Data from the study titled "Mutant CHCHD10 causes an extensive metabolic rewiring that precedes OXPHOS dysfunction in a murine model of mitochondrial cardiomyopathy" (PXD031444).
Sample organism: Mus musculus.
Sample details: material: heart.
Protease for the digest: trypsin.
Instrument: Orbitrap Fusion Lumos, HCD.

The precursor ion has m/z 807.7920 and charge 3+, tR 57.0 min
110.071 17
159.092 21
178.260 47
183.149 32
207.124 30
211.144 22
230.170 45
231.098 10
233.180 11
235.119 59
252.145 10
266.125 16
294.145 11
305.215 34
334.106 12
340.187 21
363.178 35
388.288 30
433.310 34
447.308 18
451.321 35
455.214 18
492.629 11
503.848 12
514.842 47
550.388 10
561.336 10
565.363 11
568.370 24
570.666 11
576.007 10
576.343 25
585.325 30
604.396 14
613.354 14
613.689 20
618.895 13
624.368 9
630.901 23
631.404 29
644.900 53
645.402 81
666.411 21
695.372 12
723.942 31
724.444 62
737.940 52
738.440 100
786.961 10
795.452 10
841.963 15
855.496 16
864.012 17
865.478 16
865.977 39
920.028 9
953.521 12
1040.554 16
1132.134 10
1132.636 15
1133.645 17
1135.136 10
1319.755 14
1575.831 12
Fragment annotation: 585.325 y5 | 433.310 b2²⁺ +K(tmtpro)K(tmtpro) | 514.842 b3²⁺ +Y | 644.900 b5²⁺ +PY | 737.940 b6²⁺ +W | 695.372 y6-H2O | 110.071 immonium H | 159.092 immonium W | 305.215 cleaved tag | 645.402 b5²⁺ iso1
Putative IDs:
1. K(tmtpro)K(tmtpro)YPYWPHQPIENL 30%
2. (tmtpro)-KK(tmtpro)YPYWPHQPIENL 25%
Precursor neutral mass: 2420.354 Da